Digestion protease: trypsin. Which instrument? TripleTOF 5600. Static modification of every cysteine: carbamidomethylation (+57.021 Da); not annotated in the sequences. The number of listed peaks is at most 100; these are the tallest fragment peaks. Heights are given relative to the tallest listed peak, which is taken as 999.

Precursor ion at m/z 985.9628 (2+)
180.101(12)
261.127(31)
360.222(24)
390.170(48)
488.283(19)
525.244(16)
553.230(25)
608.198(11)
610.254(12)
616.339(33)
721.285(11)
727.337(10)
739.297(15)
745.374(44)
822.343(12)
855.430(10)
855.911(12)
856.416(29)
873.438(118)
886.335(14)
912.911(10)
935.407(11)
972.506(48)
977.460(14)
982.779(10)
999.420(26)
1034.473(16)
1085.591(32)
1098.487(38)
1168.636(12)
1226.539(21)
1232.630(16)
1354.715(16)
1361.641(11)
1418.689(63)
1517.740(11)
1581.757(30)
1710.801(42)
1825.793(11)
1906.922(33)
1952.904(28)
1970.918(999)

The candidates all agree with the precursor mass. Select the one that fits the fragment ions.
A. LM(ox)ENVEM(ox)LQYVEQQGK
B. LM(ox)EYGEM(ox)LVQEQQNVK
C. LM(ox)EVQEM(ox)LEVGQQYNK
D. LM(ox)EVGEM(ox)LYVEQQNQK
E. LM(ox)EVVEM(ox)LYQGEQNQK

Candidate B. The matched b and y ions number 5 for A, 21 for B, 5 for C, 9 for D and 6 for E.

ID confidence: confident
Peaks accounted for: 360.222 = y3 +NVK | 488.283 = y4 +Q | 616.339 = y5 +Q | 745.374 = y6 +E | 873.438 = y7 +Q | 972.506 = y8 +V | 1085.591 = y9 +L | 1232.630 = y10 +M(ox) | 1418.689 = y12 +GE | 1581.757 = y13 +Y | 1710.801 = y14 +E | 855.911 = y14^2 | 261.127 = b2 +LM(ox) | 390.170 = b3 +E | 553.230 = b4 +Y | 610.254 = b5 +G | 739.297 = b6 +E | 886.335 = b7 +M(ox) | 999.420 = b8 +L | 1098.487 = b9 +V | 1226.539 = b10 +Q | 855.430 = y7-18 | 856.416 = y7-17 | 1168.636 = y10-64 | 721.285 = b6-18 | 977.460 = parent-17^2 | 1970.918 = parent